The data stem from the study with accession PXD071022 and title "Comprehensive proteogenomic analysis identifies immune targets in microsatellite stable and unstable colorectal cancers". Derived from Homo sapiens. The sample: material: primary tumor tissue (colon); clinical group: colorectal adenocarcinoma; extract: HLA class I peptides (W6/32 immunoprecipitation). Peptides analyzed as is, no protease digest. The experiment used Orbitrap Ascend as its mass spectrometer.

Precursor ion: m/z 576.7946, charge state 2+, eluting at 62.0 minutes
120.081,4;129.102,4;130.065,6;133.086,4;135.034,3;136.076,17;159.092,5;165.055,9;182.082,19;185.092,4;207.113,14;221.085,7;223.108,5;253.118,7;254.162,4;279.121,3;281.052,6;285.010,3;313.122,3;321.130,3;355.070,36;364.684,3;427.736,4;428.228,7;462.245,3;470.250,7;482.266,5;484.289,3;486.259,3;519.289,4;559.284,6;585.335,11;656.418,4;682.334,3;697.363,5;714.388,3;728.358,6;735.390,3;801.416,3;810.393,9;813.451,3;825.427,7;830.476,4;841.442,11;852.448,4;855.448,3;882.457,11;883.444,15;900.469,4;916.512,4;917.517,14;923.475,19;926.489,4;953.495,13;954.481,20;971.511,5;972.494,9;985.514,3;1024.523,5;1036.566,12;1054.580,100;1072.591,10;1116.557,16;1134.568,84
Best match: QTLQRSWAY (prob. 0.99)
PTMs: none
Formula: C52H77N15O15
Monoisotopic mass: 1151.5724 Da
Mass error: +2.0 ppm
Explained intensity: 26%
Backbone bonds with an ion: 7 of 8
Protein: Serine/threonine/tyrosine-interacting-like protein 1 (STYXL1, Q9Y6J8)
Protein positions: 267-275
Taxon: Homo sapiens
Observed mass: 1151.575 Da
Order taken from the database: R5-S6
Explained peaks: 136.076 -> imm(Y), 159.092 -> imm(W), 182.082 -> y1, 253.118 -> y2, 462.245 -> y7^2, 486.259 -> b8^2, 682.334 -> y5, 697.363 -> b6-NH3, 714.388 -> b6, 810.393 -> y6, 882.457 -> b7-H2O, 883.444 -> b7-NH3, 900.469 -> b7, 923.475 -> y7, 953.495 -> b8-H2O, 954.481 -> b8-NH3, 971.511 -> b8, 1024.523 -> y8